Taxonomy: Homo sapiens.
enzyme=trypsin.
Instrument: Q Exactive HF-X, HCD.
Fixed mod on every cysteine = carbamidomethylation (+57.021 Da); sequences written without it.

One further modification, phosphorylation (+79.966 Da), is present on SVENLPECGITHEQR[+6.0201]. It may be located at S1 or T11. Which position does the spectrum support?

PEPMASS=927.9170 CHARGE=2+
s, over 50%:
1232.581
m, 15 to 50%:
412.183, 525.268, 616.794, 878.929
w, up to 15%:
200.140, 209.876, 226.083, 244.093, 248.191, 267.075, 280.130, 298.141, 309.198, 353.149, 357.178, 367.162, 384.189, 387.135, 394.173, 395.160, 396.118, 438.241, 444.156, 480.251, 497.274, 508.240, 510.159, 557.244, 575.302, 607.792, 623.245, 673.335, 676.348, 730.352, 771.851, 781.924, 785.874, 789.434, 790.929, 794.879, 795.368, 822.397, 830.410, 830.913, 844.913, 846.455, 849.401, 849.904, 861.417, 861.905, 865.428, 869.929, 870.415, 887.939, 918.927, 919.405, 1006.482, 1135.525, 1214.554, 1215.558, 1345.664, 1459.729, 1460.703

It is S1, and not T11, that fits y10++ at 616.794, y5+ at 676.348 and y10+ at 1232.581. Site = S1; peptide = S[+79.9663]VENLPECGITHEQR[+6.0201].

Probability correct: 99%
Fragment ions: {"1232.581": "y10+", "878.929": "precursor-H3PO4++", "412.183": "b4-H3PO4+", "616.794": "y10++", "525.268": "b5-H3PO4+", "676.348": "y5+", "1006.482": "y8+", "298.141": "b3-H3PO4+", "846.455": "y7+", "623.245": "b5+", "309.198": "y2+", "673.335": "y11++", "575.302": "y4+", "244.093": "int(EN)", "1345.664": "y11+", "1135.525": "y9+", "730.352": "y12++", "1215.558": "y10-NH3+", "438.241": "y3+", "510.159": "b4+", "794.879": "y13++", "267.075": "b2+", "785.874": "y13-H2O++", "557.244": "int(PECGI)", "387.135": "int(PEC)", "396.118": "b3+", "789.434": "y6+", "919.405": "precursor-NH3++", "226.083": "int(EN-H2O)", "607.792": "y10-H2O++", "357.178": "int(ENL)", "444.156": "int(PECG)"}